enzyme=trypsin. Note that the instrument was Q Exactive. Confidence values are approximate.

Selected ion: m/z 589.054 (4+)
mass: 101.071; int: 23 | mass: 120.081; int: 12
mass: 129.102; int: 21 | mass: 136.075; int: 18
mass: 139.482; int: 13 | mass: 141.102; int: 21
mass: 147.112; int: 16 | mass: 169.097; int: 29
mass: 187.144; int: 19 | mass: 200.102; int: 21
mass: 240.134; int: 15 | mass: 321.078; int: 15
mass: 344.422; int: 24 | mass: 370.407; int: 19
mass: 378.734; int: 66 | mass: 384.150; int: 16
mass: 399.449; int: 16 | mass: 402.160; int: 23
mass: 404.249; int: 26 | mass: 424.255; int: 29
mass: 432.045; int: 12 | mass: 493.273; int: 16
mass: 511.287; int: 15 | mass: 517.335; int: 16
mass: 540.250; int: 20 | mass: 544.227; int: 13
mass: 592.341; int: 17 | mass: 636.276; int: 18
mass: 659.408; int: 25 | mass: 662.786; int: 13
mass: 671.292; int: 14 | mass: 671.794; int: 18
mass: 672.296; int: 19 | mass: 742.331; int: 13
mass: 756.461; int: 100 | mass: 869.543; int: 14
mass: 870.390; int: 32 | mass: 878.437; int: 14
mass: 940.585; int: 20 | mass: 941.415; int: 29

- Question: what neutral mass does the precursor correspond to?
  By the relation M = (m/z − 1.00728) × 4, M is 2352.187 Da.

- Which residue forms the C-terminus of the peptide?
  Lysine (K).

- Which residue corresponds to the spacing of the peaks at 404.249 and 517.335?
  It works out to 113.086, which fits leucine or isoleucine (L/I) (residue mass 113.084).

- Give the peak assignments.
  y1 +K at 147.11, y4 +ASV at 404.25, y5 +L at 517.34, y7 +AA at 659.41, y8 +P at 756.46, y8²⁺ at 378.73, y9 +L at 869.54, y10 +A at 940.59, b6 at 540.25, b7 +M at 671.29, b8 +A at 742.33, b9 +Q at 870.39, b10 +A at 941.42, b14²⁺ at 636.28, b15²⁺ +A at 671.79, y1-H2O at 129.10, b15-H2O²⁺ at 662.79, PA-CO internal at 141.10, PA internal at 169.10, AQ internal at 200.10, PAA internal at 240.13, PAALA internal at 424.26, PAALAS internal at 511.29, imm(Q) at 101.07, b15²⁺ iso1 at 672.30

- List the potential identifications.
  GGGRPDMAQAGGTDAAALPAALASVK (confidence 99%)

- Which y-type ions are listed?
  y1, y4, y5, y7, y8, y9 and y10.